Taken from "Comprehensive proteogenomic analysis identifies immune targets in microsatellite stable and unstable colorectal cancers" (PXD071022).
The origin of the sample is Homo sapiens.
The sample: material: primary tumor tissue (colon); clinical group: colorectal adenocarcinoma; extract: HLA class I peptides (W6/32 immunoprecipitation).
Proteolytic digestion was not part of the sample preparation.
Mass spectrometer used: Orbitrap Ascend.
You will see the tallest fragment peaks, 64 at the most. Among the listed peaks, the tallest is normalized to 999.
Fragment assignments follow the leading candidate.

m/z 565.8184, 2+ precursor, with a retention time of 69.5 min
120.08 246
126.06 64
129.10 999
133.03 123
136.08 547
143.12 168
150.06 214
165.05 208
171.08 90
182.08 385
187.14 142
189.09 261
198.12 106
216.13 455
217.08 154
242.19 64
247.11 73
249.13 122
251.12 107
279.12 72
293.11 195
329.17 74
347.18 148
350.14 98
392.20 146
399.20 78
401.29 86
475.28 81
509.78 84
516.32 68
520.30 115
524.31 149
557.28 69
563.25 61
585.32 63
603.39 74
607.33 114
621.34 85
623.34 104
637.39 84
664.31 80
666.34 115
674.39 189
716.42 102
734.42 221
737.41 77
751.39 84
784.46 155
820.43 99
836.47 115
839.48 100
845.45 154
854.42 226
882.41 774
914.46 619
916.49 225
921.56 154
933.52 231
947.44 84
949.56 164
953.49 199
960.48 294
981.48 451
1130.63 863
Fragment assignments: 182.08 = y1, 524.31 = y4, 637.39 = y5, 784.46 = y6, 216.13 = b2, 347.18 = b3, 607.33 = b5, 836.47 = b7, 949.56 = b8, 475.28 = b8^2+, 198.12 = b2-H2O, 329.17 = b3-H2O, 921.56 = a8, 1130.63 = precursor, 392.20 = int(MFL), 520.30 = int(KMFL), 120.08 = immonium F, 136.08 = immonium Y
Candidate: SKMFLKTIY, 99%
Elemental formula: C54H87N11O13S
Error: +1.5 ppm
Bond coverage: 6 of 8
Taxon: Homo sapiens
Observed mass: 1129.622 Da
Another precursor seems to contribute: SEYQRFAVM, charge 2, m/z 565.77; its peaks: 150.06 = y1, 217.08 = b2, 249.13 = y2, 623.34 = y5, 664.31 = b5, 751.39 = y6, 882.41 = b7, 914.46 = y7, 981.48 = b8